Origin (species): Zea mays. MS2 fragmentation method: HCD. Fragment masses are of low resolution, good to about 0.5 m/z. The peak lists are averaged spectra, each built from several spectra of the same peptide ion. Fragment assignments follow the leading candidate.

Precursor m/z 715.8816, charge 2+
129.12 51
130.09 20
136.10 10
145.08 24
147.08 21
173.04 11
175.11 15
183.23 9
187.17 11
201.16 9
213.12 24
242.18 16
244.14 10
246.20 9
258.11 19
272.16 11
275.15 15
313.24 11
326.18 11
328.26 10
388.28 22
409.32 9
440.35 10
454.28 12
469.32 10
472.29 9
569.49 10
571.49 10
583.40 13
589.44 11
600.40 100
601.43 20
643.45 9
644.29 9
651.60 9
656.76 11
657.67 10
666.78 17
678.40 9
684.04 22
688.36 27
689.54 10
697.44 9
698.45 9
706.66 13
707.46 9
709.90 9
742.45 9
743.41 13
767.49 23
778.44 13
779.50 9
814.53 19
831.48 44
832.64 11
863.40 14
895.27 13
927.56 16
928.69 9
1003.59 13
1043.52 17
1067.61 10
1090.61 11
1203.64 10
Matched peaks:
y1-H2O: 129.12
y1: 147.08
y2: 275.15
y3: 388.28
a5: 589.44
y5: 600.40
y5 isotope: 601.43
y7: 814.53
b7: 831.48
b7 isotope: 832.64
y8: 927.56
y8 isotope: 928.69
b9: 1043.52
y10: 1203.64
Candidate sequences:
1. KVEM[Oxidation]LVDPDLQK	near certain
Mods: oxidation on M4
Molecular formula: C62H107N15O21S
Calculated monoisotopic mass: 1429.7487 Da
Intensity explained: 37%
Cleavages seen: 7 of 11
Order not shown by the fragments: K1-V2, E3-M4, V6-D7, P8-D9